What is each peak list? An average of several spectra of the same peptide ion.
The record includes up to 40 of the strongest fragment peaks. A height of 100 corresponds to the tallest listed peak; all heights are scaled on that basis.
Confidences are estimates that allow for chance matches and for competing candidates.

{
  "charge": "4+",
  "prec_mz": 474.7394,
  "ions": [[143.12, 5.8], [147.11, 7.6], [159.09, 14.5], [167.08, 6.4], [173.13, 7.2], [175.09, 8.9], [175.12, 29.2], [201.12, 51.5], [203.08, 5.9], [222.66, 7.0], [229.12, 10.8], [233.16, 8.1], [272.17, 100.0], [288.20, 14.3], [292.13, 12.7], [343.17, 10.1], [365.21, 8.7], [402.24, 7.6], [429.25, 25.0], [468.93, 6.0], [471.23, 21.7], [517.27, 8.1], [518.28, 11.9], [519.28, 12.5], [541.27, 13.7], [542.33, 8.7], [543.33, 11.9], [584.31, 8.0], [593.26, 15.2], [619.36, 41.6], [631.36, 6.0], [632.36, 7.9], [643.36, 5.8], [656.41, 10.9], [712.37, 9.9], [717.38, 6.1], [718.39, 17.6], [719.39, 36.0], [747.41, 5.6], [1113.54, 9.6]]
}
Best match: RADQIQWSAGIEPGDPR
Reliability: 0.99
Theoretical neutral mass: 1894.9286 Da
Explained intensity: 35%
Backbone bonds with an ion: 8 of 16
Source protein: Isocitrate lyase (aceA, P0A9G6)
Position in protein: 130-146
Protein's organism: Escherichia coli
Residues the ladder does not order: R1-D3, W7-G10, I11-E12, P13-D15
Fragment annotation:
175.12  y1
272.17  y2
541.27  y5
343.17  b3
471.23  b4
584.31  b5
712.37  b6
1113.54  b10
159.09  imm. W

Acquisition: Sample: Escherichia coli. Fragmented using HCD.